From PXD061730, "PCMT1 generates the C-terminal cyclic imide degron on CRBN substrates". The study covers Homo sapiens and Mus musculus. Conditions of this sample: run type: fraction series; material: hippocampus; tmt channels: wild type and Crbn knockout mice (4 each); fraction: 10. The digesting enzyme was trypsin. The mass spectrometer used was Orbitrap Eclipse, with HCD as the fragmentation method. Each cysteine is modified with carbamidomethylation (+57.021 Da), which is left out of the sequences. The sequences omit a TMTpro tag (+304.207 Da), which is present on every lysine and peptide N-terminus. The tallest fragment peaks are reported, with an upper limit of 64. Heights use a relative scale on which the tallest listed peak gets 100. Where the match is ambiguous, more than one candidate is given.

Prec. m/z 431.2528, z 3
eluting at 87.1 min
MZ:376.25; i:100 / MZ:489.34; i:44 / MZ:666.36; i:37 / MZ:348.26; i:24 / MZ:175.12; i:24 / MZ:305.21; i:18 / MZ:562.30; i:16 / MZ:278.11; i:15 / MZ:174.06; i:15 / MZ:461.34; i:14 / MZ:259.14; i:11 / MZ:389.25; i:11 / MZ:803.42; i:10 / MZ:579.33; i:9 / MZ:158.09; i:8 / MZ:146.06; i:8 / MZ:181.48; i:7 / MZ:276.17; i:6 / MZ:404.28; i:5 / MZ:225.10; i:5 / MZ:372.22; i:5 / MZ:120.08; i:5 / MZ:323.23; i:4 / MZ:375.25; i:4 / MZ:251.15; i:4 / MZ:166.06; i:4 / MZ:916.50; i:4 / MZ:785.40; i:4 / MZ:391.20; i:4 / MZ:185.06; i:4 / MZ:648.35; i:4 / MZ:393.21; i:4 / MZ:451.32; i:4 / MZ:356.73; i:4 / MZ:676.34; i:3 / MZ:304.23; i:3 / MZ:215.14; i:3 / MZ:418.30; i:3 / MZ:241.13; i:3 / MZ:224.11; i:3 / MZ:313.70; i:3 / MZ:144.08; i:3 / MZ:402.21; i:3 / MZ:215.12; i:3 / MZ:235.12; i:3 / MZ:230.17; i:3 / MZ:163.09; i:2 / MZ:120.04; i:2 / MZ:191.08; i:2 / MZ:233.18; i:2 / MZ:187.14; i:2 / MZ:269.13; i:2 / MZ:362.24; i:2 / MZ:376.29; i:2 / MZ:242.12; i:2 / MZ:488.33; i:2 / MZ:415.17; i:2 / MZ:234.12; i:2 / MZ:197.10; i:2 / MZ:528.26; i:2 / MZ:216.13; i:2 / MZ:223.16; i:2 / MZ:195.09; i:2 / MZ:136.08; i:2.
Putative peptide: AIHSW(kyn)LTR (probable)
Chemical formula: C52[13C]7H95N15[15N]2O15
Precursor error: -0.3 ppm
Matched intensity: 78%
Cleavages seen: 7 of 7
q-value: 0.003
Neutral mass: 1290.737 Da
Residues whose order the peaks leave open: none
Peak annotations:
376.25 b1
489.34 b2
666.36 y5
348.26 a1
175.12 y1
305.21 whole tag
562.30 y4-NH3
278.11 internal-SW(kyn)
461.34 a2
259.14 y2-NH3
389.25 y3
803.42 y6
579.33 y4
158.09 y1-NH3
276.17 y2
225.10 internal-HS
372.22 y3-NH3
251.15 internal-IH
916.50 y7
785.40 y6-H2O
391.20 internal-SW(kyn)L
648.35 y5-H2O
393.21 y6-H2O²⁺
215.14 internal-LT
313.70 b3²⁺
402.21 y6²⁺
187.14 internal-LT-CO
415.17 internal-HSW(kyn)
197.10 internal-HS-CO
528.26 internal-IHSW(kyn)
223.16 internal-IH-CO